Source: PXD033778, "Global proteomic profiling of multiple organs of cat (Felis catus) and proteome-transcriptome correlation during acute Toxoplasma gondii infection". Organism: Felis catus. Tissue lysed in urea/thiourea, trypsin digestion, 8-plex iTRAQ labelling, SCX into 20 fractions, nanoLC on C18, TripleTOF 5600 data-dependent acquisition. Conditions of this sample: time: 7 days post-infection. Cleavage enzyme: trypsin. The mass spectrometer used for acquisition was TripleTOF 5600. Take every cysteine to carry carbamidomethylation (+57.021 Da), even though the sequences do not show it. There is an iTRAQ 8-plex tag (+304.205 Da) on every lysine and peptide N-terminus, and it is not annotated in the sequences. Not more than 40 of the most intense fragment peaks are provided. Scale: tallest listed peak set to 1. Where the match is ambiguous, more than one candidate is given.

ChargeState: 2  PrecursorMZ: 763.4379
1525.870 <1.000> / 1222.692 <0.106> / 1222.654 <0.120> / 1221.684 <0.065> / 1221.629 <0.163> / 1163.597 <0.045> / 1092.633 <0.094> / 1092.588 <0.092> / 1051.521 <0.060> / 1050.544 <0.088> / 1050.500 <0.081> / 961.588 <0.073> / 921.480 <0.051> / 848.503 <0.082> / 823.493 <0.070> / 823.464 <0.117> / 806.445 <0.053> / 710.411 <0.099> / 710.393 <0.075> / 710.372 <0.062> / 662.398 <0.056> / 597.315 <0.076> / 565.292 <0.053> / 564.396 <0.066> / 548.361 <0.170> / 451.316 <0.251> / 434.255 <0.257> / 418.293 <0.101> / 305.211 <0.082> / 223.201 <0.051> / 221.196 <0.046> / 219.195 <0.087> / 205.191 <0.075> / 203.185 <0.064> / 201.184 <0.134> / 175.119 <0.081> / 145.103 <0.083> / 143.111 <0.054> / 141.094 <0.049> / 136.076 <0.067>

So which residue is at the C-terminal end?
It is arginine (R).

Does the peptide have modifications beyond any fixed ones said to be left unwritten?
No modifications to list.

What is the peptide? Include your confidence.
#1 EMLSVGLGFLR (confidence 0.99)

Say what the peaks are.
  1525.870 prec
  434.255 b1
  1092.633 y10
  848.503 y8
  305.211 intact tag
  175.119 y1
  961.588 y9
  662.398 y6
  565.292 b2

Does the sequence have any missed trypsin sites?
It has none.

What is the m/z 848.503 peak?
Assignment for m/z 848.503: y8, i.e. the last 8 residues (SVGLGFLR), charge 1+.